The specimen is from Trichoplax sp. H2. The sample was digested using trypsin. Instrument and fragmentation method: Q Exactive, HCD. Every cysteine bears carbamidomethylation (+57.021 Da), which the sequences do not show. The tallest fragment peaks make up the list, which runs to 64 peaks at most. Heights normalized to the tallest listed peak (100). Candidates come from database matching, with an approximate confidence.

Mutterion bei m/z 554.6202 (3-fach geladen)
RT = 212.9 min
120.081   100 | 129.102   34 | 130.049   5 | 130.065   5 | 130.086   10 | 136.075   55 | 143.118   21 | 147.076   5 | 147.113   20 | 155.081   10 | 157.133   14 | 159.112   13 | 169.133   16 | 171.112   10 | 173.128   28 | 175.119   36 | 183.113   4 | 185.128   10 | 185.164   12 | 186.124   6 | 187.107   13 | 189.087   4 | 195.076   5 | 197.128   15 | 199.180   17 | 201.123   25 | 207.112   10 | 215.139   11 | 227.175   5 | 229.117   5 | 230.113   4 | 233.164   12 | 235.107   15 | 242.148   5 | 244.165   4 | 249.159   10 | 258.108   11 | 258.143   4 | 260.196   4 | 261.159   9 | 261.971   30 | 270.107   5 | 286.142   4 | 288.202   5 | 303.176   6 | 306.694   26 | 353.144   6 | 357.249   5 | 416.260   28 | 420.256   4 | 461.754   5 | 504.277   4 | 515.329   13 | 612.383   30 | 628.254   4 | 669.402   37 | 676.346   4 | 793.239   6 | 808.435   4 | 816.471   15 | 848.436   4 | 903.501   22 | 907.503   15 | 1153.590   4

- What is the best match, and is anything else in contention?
  EGTTQEISFGPVLQR
Certainty: 99%
Other possibilities: none in contention

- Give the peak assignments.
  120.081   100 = F immonium | 129.102   34 = unknown | 130.049   5 = unknown | 130.065   5 = unknown | 130.086   10 = unknown | 136.075   55 = unknown | 143.118   21 = unknown | 147.076   5 = unknown | 147.113   20 = unknown | 155.081   10 = unknown | 157.133   14 = unknown | 159.112   13 = unknown | 169.133   16 = unknown | 171.112   10 = unknown | 173.128   28 = unknown | 175.119   36 = y1 | 183.113   4 = unknown | 185.128   10 = unknown | 185.164   12 = unknown | 186.124   6 = unknown | 187.107   13 = unknown | 189.087   4 = unknown | 195.076   5 = unknown | 197.128   15 = unknown | 199.180   17 = unknown | 201.123   25 = unknown | 207.112   10 = unknown | 215.139   11 = unknown | 227.175   5 = unknown | 229.117   5 = unknown | 230.113   4 = unknown | 233.164   12 = unknown | 235.107   15 = unknown | 242.148   5 = unknown | 244.165   4 = unknown | 249.159   10 = unknown | 258.108   11 = unknown | 258.143   4 = unknown | 260.196   4 = unknown | 261.159   9 = unknown | 261.971   30 = unknown | 270.107   5 = b3-H2O | 286.142   4 = unknown | 288.202   5 = unknown | 303.176   6 = y2 | 306.694   26 = y5(2+) | 353.144   6 = unknown | 357.249   5 = unknown | 416.260   28 = y3 | 420.256   4 = unknown | 461.754   5 = unknown | 504.277   4 = unknown | 515.329   13 = y4 | 612.383   30 = y5 | 628.254   4 = b6-H2O | 669.402   37 = y6 | 676.346   4 = unknown | 793.239   6 = unknown | 808.435   4 = unknown | 816.471   15 = y7 | 848.436   4 = unknown | 903.501   22 = y8 | 907.503   15 = unknown | 1153.590   4 = unknown

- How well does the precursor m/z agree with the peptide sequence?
  The calculated m/z is 554.6213, so the error is -2.0 ppm.